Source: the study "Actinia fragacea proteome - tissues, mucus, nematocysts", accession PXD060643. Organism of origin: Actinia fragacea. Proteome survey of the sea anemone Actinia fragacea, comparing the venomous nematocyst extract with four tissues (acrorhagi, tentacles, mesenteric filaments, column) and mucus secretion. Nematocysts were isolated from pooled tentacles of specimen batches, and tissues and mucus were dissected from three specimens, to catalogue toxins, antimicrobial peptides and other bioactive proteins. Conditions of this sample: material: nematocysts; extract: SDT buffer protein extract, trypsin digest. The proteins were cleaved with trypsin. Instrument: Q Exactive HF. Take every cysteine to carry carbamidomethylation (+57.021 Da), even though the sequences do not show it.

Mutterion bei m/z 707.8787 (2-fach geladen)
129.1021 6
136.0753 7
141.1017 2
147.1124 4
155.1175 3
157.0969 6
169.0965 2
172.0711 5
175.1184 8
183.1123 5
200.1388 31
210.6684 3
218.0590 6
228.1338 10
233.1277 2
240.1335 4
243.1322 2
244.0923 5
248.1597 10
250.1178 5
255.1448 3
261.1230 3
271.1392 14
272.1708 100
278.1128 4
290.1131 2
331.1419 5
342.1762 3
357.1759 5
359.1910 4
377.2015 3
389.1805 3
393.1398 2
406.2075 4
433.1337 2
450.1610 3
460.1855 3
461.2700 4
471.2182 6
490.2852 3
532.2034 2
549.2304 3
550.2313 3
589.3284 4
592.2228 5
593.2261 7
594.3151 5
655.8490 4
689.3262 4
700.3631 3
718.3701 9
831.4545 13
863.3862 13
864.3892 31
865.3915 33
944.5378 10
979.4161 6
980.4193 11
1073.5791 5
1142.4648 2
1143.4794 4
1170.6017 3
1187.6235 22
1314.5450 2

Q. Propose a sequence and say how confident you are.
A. NINELIEQGKEK, high

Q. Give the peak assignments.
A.
  147.1124 y1
  461.2700 y4
  589.3284 y5
  718.3701 y6
  831.4545 y7
  944.5378 y8
  1073.5791 y9
  1187.6235 y10
  594.3151 y10^2+
  228.1338 b2
  342.1762 b3
  471.2182 b4
  129.1021 y1-H2O
  700.3631 y6-H2O
  1170.6017 y10-NH3
  200.1388 a2
  357.1759 int(INE)

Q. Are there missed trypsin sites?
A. 1, located after K10.

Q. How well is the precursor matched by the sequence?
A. theoretical_mz=707.8805; error=-2.5 ppm.

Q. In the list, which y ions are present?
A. y1, y4, y5, y6, y7, y8, y9 and y10.